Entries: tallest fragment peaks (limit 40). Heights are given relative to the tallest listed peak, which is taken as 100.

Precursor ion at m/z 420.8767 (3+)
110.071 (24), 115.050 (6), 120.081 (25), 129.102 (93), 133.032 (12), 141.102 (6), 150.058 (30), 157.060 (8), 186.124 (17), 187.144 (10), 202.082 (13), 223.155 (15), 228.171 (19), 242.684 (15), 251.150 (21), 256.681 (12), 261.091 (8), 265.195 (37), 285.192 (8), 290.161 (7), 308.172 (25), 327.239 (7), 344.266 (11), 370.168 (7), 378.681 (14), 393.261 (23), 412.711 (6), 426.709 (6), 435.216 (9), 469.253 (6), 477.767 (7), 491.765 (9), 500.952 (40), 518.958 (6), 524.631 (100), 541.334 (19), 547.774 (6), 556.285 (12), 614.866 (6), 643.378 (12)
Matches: {"SNFNHRLLEM": "near certain"}
Modifications: none; Elemental formula: C54H85N17O16S; Theoretical neutral mass: 1259.6081 Da; Matched intensity: 21%; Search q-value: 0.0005; Protein match: Aldo-keto reductase family 1 member C2 (AKR1C2, P52895); Species: Homo sapiens; Order not shown by the fragments: S1-N2, F3-R6
Fragment assignments: 150.058 y1, 202.082 b2, 378.681 b6(2+), 491.765 b8(2+), 556.285 b9(2+), 261.091 y2-H2O, 370.168 b6-NH3(2+), 426.709 b7-NH3(2+), 547.774 b9-NH3(2+), 110.071 H immonium, 120.081 F immonium

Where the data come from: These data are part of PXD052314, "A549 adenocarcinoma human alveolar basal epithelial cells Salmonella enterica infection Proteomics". Species listed for the study: Escherichia coli and Homo sapiens. Sample conditions: strain: A549; material: cells. Digestion enzyme: none used. These are HCD spectra acquired on Orbitrap Exploris 480.